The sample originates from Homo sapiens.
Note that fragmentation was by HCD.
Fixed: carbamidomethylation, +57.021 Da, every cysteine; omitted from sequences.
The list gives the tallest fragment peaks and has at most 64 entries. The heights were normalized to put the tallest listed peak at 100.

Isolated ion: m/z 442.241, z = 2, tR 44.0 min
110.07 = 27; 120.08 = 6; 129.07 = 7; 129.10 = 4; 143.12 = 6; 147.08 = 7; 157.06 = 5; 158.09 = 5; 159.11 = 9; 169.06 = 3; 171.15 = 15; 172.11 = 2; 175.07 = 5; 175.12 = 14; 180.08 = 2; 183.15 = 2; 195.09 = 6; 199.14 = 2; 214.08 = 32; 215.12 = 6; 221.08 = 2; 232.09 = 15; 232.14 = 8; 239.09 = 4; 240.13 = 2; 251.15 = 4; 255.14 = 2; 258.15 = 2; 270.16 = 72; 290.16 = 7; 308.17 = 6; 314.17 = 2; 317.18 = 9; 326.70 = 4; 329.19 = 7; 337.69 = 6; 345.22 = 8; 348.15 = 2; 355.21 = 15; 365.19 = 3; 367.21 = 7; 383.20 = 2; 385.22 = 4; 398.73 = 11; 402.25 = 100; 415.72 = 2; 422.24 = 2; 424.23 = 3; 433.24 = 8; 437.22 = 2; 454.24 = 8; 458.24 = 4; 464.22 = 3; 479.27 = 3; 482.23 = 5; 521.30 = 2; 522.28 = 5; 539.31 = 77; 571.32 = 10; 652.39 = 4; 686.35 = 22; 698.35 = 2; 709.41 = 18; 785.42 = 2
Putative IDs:
1. SSGLHGLGR: 99%
Modified residues: none
Theoretical neutral mass: 882.4672 Da
Protein match: pre-mRNA splicing regulator USH1G (USH1G, Q495M9)
Position in protein: 323-331
Fragment assignments: 110.07 (immonium H), 147.08 (a2), 157.06 (b2-H2O), 158.09 (y1-NH3), 175.07 (b2), 175.12 (y1), 195.09 (internal HG), 214.08 (b3-H2O), 215.12 (y2-NH3), 232.09 (b3), 232.14 (y2), 240.13 (internal SGL-H2O), 251.15 (internal LH), 258.15 (internal SGL), 270.16 (y5^2+), 308.17 (internal GLH), 326.70 (y6^2+), 345.22 (y3), 355.21 (y7^2+), 365.19 (internal GLHG), 385.22 (y4-NH3), 398.73 (y8^2+), 402.25 (y4), 433.24 (p-H2O^2+), 454.24 (a5), 464.22 (b5-H2O), 482.23 (b5), 522.28 (y5-NH3), 539.31 (y5), 652.39 (y6), 709.41 (y7)